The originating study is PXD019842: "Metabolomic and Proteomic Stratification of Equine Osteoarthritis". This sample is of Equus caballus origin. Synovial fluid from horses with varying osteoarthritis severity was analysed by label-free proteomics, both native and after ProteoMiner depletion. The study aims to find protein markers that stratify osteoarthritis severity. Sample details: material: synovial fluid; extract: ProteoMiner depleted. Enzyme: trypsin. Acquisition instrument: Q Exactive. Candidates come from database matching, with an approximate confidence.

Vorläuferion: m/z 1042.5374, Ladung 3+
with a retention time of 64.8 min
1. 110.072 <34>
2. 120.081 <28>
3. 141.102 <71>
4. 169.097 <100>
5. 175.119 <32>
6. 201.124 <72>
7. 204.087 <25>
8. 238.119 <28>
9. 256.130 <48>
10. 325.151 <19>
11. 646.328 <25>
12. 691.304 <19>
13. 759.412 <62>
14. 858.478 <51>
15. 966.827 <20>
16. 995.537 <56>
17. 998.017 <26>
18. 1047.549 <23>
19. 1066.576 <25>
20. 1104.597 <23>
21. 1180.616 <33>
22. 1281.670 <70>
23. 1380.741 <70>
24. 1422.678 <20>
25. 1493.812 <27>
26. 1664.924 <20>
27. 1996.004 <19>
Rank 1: DIPASSGSGFIVSEDGLIVTNAHVLTNQQR - 0.90
Modified residues: none
Theoretical neutral mass: 3124.5789 Da
Precursor error: +3.7 ppm
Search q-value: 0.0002
Protein: HtrA serine peptidase 4 (HTRA4, F6QQ32)
Residues: 201-230
Organism: Equus caballus
Neutral mass: 3124.590 Da
Order not shown by the fragments: D1-I11, S13-L17, T26-Q29
Peak assignments:
1. 110.072 <34> = immonium H
2. 120.081 <28> = immonium F
3. 141.102 <71> = int. PA-CO
4. 169.097 <100> = int. PA
5. 175.119 <32> = y1
6. 201.124 <72> = a2
7. 204.087 <25> = none
8. 238.119 <28> = int. PAS-H2O
9. 256.130 <48> = int. PAS
10. 325.151 <19> = none
11. 646.328 <25> = y5
12. 691.304 <19> = none
13. 759.412 <62> = y6
14. 858.478 <51> = y7
15. 966.827 <20> = none
16. 995.537 <56> = y8
17. 998.017 <26> = y18++
18. 1047.549 <23> = y19++
19. 1066.576 <25> = y9
20. 1104.597 <23> = none
21. 1180.616 <33> = y10
22. 1281.670 <70> = y11
23. 1380.741 <70> = y12
24. 1422.678 <20> = none
25. 1493.812 <27> = y13
26. 1664.924 <20> = none
27. 1996.004 <19> = none